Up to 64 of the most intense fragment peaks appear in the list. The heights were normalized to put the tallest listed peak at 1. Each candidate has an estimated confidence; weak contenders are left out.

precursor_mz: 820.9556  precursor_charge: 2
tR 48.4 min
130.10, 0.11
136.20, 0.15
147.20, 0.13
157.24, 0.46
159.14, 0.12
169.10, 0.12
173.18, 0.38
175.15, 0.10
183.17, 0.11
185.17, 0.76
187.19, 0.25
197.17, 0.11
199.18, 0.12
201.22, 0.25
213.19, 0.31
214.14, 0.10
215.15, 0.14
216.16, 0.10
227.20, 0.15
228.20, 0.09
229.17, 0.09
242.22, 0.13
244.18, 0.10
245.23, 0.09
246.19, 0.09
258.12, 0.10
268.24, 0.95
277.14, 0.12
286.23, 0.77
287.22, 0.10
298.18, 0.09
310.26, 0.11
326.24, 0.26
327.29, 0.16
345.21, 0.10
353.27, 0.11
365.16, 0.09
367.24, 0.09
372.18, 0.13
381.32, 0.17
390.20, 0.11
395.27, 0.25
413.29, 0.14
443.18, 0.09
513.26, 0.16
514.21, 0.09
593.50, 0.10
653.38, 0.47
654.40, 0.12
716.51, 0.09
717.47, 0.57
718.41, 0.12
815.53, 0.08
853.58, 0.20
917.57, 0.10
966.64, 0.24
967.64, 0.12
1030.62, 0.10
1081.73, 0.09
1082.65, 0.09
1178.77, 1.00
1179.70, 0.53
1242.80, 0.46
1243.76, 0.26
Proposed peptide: AITLPDLSIPM[Oxidation]QLGR, probability 99%
Modified residues: oxidation on M11
Elemental formula: C72H125N19O22S
Bonds covered: 8 of 14
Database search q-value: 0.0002
Protein's organism: Apis mellifera
Observed mass: 1639.897 Da
Peak assignments:
y1 175.15
y3 345.21
y6 717.47
y8 917.57
y9 1030.62
y11 1242.80
b2 185.17
b3 286.23
y2-NH3 215.15
b3-H2O 268.24
b4-H2O 381.32
b6-H2O 593.50
a2 157.24
a3 258.12
y6 isotope 718.41
y11 isotope 1243.76

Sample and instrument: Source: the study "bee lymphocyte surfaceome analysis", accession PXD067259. Species of origin: Apis mellifera. Recorded for this sample: material: hemocytes; extract: cell-surface tryptic shaving peptides. Protease used: trypsin. Spectra were recorded on Orbitrap Exploris 240 using HCD fragmentation. The fragment scans are low resolution (about ±0.5 m/z).